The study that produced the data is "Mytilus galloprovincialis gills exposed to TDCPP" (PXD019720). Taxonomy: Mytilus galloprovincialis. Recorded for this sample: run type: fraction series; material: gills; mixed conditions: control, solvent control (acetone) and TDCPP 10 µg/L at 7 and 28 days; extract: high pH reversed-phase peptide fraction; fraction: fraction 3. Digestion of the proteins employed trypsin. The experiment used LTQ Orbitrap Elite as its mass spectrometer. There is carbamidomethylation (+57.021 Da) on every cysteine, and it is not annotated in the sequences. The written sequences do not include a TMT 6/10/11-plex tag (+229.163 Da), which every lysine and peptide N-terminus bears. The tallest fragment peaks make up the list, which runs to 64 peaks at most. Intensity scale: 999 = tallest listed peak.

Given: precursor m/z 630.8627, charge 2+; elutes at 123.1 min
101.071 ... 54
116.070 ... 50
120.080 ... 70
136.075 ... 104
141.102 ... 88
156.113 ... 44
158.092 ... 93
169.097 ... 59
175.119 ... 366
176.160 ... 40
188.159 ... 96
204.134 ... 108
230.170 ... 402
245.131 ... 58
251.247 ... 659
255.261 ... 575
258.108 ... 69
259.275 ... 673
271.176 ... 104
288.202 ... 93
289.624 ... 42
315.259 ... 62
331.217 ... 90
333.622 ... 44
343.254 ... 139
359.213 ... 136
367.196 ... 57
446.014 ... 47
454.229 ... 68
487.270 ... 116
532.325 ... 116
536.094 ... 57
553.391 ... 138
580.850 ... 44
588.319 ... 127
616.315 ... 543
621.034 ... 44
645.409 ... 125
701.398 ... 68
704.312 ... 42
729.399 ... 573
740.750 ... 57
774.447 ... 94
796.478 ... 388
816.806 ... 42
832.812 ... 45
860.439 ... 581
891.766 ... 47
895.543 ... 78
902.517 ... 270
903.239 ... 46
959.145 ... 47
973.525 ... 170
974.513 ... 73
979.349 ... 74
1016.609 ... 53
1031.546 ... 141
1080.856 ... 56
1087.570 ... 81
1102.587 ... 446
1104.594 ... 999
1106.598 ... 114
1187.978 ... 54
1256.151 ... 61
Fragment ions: 175.119 -> y1 +R; 288.202 -> y2 +L; 532.325 -> y4 +ML; 645.409 -> y5 +I; 774.447 -> y6 +E; 902.517 -> y7 +Q; 359.213 -> b1 +E; 487.270 -> b2 +Q; 616.315 -> b3 +E; 729.399 -> b4 +I; 860.439 -> b5 +M; 973.525 -> b6 +L; 158.092 -> y1-NH3; 271.176 -> y2-NH3; 331.217 -> a1; 588.319 -> a3; 101.071 -> imm Q; 230.170 -> tag ion
Top hit: EQEIMLLR (0.99)
Intensity explained: 39%
Protein: Uncharacterized protein (MGAL_10B076897, A0A8B6DI09)
Protein's organism: Mytilus galloprovincialis
Measured neutral mass: 1259.711 Da
Residues whose order the peaks leave open: none